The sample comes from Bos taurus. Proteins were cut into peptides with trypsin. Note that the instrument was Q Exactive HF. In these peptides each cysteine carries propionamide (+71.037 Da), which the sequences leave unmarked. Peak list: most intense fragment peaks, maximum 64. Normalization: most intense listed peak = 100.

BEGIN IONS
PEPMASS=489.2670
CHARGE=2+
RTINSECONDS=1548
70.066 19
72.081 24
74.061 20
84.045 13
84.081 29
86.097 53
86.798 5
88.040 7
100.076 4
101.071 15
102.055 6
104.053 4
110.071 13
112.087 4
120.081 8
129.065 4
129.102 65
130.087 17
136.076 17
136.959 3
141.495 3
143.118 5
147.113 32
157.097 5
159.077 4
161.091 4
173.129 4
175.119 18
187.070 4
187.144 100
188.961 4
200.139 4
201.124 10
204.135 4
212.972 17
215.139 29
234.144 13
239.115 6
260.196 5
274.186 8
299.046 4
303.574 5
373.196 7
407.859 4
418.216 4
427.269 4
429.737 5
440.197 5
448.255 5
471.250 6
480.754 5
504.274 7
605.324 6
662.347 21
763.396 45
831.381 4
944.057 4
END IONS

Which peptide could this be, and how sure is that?
- TLTGTTEVR [very high]

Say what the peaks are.
- 72.08: imm. V
- 74.06: a1
- 84.05: imm. E-H2O
- 86.10: imm. L/I
- 102.06: imm. E
- 112.09: imm. R-NH3
- 159.08: TG internal
- 175.12: y1
- 187.14: a2
- 215.14: b2
- 274.19: y2
- 373.20: y7-H2O^2
- 429.74: y8-H2O^2
- 480.75: precursor-NH3^2
- 504.27: y4
- 605.32: y5
- 662.35: y6
- 763.40: y7